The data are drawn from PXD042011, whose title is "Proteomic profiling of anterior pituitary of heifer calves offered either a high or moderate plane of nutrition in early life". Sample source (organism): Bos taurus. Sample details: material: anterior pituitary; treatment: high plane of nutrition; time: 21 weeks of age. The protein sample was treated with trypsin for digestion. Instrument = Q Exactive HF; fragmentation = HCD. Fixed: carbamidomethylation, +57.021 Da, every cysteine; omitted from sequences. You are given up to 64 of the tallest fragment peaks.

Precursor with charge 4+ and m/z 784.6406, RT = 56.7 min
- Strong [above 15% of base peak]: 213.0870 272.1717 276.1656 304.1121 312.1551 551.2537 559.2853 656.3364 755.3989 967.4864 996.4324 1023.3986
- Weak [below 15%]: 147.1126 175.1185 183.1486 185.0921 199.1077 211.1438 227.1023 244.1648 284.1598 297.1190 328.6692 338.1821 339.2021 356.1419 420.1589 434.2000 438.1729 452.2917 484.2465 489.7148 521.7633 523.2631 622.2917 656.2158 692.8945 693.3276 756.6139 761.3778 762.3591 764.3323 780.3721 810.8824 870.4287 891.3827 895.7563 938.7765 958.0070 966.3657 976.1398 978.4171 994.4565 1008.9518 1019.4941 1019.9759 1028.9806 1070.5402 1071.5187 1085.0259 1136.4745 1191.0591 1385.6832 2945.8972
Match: ENGHIAASESPEELRPPGPSLPDVPGTEPR [fairly confident]
Modifications: none
Molecular formula: C134H211N39O48
Precursor mass error: +2.0 ppm
Bond coverage: 14 of 29
Peak annotations:
- 656.3364: y6
- 967.4864: y9
- 213.0870: int(PD)
- 312.1551: int(PDV)
- 304.1121: int(SES)
- 272.1717: y2
- 996.4324: b10
- 551.2537: b5
- 755.3989: y7
- 559.2853: y5
- 328.6692: y6(2+)
- 183.1486: int(LP-CO)
- 693.3276: b7
- 211.1438: int(LP)
- 870.4287: y8
- 1070.5402: y20(2+)
- 622.2917: b6
- 484.2465: y9(2+)
- 978.4171: b10-H2O
- 420.1589: b4-H2O
- 199.1077: int(PE-CO)
- 1191.0591: b23(2+)
- 185.0921: int(SP)
- 438.1729: b4
- 356.1419: int(PEE)
- 810.8824: b15(2+)
- 891.3827: b9-H2O
- 1019.9759: b20-NH3(2+)
- 523.2631: a5
- 1085.0259: b21(2+)
- 227.1023: int(PE)
- 780.3721: b8
- 762.3591: b8-H2O
- 175.1185: y1
- 1019.4941: b20-H2O(2+)
- 489.7148: b10-H2O(2+)